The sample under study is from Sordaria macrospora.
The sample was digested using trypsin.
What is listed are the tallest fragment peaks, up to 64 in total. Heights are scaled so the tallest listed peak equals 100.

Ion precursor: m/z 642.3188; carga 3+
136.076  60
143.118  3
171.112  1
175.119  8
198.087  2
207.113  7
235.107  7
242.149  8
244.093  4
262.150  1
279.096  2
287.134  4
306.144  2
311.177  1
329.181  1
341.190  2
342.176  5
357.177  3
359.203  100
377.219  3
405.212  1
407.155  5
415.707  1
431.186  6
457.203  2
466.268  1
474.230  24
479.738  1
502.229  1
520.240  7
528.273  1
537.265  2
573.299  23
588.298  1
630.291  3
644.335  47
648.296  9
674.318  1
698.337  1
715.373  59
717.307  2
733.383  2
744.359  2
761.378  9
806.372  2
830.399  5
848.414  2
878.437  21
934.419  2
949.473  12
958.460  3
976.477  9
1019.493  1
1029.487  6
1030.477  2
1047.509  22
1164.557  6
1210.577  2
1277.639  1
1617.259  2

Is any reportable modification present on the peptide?
No, none to report.

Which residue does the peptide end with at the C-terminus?
Arginine, i.e. R.

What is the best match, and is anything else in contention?
AGLYDQISQAYAAVDPSR
Confidence in the match: 99%

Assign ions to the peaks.
136.076 immonium Y; 143.118 internal-GL-CO; 171.112 internal-GL; 175.119 y1+; 207.113 internal-AY-CO; 235.107 internal-AY; 242.149 b3+; 244.093 internal-DQ; 262.150 y2+; 279.096 internal-YD; 287.134 internal-SQA; 306.144 internal-AYA; 329.181 internal-QIS; 341.190 y3-H2O+; 342.176 y3-NH3+; 357.177 internal-DQI; 359.203 y3+; 377.219 a4+; 405.212 b4+; 407.155 internal-YDQ; 457.203 y4-NH3+; 474.230 y4+; 502.229 b5-H2O+; 520.240 b5+; 573.299 y5+; 630.291 b6-H2O+; 644.335 y6+; 648.296 b6+; 698.337 y7-NH3+; 715.373 y7+; 733.383 a7+; 744.359 b7-NH3+; 761.378 b7+; 830.399 b8-H2O+; 848.414 b8+; 878.437 y8+; 949.473 y9+; 958.460 b9-H2O+; 976.477 b9+; 1029.487 b10-H2O+; 1030.477 b10-NH3+; 1047.509 b10+; 1164.557 y11+; 1210.577 b11+; 1277.639 y12+